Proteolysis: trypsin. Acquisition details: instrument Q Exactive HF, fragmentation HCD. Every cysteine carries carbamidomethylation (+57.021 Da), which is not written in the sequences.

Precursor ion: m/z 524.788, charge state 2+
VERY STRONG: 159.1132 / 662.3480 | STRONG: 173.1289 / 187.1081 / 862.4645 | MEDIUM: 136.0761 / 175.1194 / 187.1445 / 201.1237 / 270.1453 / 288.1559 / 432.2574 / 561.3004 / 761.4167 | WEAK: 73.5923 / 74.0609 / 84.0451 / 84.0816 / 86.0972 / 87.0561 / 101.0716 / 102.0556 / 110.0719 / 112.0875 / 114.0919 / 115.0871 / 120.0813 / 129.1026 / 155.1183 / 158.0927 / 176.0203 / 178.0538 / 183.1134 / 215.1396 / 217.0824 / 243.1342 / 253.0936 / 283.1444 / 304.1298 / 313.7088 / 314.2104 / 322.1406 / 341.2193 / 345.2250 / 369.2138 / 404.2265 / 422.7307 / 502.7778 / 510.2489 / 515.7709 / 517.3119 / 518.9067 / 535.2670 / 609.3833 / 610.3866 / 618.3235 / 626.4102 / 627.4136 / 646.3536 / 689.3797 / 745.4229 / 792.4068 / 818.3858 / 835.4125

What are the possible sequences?
SVTVTEGTVR 0.99

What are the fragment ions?
175.1194 y1 +R
432.2574 y4 +GTV
561.3004 y5 +E
662.3480 y6 +T
761.4167 y7 +V
862.4645 y8 +T
187.1081 b2 +SV
288.1559 b3 +T
158.0927 y1-NH3
422.7307 y8-H2O++
270.1453 b3-H2O
369.2138 b4-H2O
159.1132 a2
173.1289 internal-VT-CO
183.1134 internal-VT-H2O
201.1237 internal-VT
74.0609 T immonium
84.0451 E-H2O immonium
102.0556 E immonium
112.0875 R-NH3 immonium
Likely also present: YFHDHKVEIATGR, charge 3, m/z 524.94; its peaks: y4 404.2265, y5 517.3119, y6 646.3536, y7 745.4229